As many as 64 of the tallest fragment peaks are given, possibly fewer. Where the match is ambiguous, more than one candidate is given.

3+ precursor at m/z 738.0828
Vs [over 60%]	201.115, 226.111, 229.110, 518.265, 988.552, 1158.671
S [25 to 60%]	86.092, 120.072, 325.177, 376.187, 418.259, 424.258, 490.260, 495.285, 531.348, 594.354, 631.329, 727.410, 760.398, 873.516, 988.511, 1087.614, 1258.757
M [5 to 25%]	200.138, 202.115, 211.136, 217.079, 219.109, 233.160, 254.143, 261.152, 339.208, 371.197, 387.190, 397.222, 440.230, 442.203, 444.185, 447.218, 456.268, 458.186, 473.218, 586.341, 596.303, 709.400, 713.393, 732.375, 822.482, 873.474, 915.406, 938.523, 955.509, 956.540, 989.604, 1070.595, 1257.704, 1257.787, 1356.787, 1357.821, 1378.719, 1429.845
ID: DLFAALPQVVAVDINDLGTIK
Est. probability: 99%
Mods: none | Share of listed intensity explained: 25% | Cleavages seen: 10 of 20 | Source protein: Rho family-interacting cell polarization regulator 1 (RIPOR1, Q6ZS17) | Position in protein: 293-313 | Residues whose order the peaks leave open: D1-F3, L6-Q8, V10-A11, I14-D16, G18-K21
Peak annotations:
376.187: b3
387.190: DLGT internal
418.259: y4
424.258: PQVV internal
447.218: b4
458.186: DIND internal
518.265: b5
531.348: y5
873.516: y8
955.509: b9
988.511: y9
1087.614: y10
1257.704: y12
1356.787: y13

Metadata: In terms of species, the sample is from Homo sapiens. Peptides were identified with three search engines combined by a search-engine-independent score at 1% false discovery rate. Runs appear to be repeated analyses of one cell line without experimental groups. The sample: strain: TIG-120; material: dermal fibroblast cells. The protease used was trypsin. Instrument for these spectra: TripleTOF 5600.